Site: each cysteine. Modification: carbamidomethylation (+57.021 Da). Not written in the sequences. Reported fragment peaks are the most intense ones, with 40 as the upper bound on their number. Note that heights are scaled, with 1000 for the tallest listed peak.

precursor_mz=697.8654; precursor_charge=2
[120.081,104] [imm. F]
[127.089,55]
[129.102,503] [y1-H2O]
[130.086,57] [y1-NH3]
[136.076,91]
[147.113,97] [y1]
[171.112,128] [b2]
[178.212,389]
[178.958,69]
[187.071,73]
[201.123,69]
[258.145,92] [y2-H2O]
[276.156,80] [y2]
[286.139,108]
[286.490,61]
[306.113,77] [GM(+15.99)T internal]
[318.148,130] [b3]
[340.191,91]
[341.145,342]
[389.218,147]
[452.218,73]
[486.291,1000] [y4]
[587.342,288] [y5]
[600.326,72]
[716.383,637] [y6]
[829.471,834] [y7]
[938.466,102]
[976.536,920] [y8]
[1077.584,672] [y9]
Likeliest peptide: LGM(+15.99)TFLETPLEK
Conf.: 99%
Calculated mass: 1393.7163 Da
Explained intensity: 76%
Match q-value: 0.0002
Protein match: tRNA (guanosine(18)-2'-O)-methyltransferase TARBP1 (LOC113497721, A0A7E5VXZ8)
Neutral mass: 1393.716 Da

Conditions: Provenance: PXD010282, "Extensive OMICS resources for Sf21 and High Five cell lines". Species listed for the study: Spodoptera frugiperda and Trichoplusia ni. The enzyme used for digestion was trypsin. The software merged each recognised isotope cluster into one peak at charge 1.